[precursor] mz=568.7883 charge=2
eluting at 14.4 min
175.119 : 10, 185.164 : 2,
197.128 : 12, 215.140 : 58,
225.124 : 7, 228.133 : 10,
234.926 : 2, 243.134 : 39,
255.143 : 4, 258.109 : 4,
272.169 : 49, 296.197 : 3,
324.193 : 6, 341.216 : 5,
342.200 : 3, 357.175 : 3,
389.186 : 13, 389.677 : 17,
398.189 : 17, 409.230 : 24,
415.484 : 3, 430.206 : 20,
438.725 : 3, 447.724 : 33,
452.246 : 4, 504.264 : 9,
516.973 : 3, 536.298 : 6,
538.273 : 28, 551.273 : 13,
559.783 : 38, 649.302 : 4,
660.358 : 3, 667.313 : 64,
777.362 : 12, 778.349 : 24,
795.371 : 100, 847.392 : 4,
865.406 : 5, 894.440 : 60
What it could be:
  ELVQEEHPR (99%)
Molecular formula: C48H77N15O17
Calculated mass: 1135.5622 Da
Error: -0.1 ppm
Cleavages seen: 8 of 8
Stretches of unproven order: none
Marked peaks: 795.371 is y(6); 667.313 is y(5); 894.440 is y(7); 215.140 is a(2); 272.169 is y(2); 243.134 is b(2); 559.783 is precursor-18^2; 447.724 is y(7)^2; 538.273 is y(4); 409.230 is y(3); 778.349 is y(6)-17; 389.677 is y(6)-17^2; 398.189 is y(6)^2; 389.186 is y(6)-18^2; 777.362 is y(6)-18; 228.133 is VQ internal; 175.119 is y(1); 504.264 is y(8)^2; 225.124 is b(2)-18; 324.193 is b(3)-18; 341.216 is LVQ internal; 865.406 is b(7); 258.109 is QE internal; 452.246 is b(4)-18; 649.302 is y(5)-18; 255.143 is y(2)-17; 847.392 is b(7)-18; 357.175 is VQE internal; 342.200 is b(3); 438.725 is y(7)-18^2

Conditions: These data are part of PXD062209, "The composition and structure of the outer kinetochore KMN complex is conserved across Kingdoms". The sample was sourced from Arabidopsis thaliana. Sample details: material: cell suspension culture; extract: GSrhino affinity purification, on-bead digest. The proteins had been digested by trypsin. The instrument was Q Exactive.